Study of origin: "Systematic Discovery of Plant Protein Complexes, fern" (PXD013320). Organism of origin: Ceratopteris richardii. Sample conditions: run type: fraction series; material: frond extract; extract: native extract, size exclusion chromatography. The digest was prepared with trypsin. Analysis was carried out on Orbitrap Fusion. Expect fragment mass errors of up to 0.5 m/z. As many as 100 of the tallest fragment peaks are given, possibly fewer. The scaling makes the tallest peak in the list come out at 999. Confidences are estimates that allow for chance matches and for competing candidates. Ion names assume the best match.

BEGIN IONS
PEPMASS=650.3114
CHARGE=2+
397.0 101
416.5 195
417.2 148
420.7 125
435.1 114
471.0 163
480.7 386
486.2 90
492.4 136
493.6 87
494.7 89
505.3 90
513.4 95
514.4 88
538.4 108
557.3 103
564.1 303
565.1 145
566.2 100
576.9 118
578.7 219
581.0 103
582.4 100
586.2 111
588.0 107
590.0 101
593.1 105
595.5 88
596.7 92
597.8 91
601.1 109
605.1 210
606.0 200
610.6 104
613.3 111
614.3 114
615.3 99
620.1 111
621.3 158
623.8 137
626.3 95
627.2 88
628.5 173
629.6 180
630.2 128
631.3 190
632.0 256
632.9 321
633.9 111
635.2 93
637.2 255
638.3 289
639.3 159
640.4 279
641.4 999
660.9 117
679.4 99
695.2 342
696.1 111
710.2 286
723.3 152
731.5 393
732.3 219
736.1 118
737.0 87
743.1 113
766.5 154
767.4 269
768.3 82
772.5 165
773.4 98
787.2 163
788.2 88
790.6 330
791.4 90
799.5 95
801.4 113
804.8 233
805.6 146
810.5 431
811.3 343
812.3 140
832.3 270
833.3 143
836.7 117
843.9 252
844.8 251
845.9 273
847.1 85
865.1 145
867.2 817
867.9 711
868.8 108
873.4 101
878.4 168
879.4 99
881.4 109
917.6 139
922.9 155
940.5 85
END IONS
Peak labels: 641.4 is prec-H2O^2+ | 480.7 is y8^2+ | 695.2 is y5 | 564.1 is y4 | 832.3 is y6 | 605.1 is b6 | 565.1 is y4 M+1 | 833.3 is y6 M+1 | 736.1 is b7 | 435.1 is y3 | 696.1 is y5 M+1 | 397.0 is b4
Putative IDs:
1. [Gln->pyro-Glu]-QLDGAHMEFLR, probability 0.95
Modifications: cyclisation to pyroglutamate on the N-terminus; Chemical formula: C57H86N16O17S; Calculated monoisotopic mass: 1298.6078 Da; Mass error: +0.4 ppm; Bonds covered: 6 of 10; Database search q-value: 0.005; Precursor neutral mass: 1298.608 Da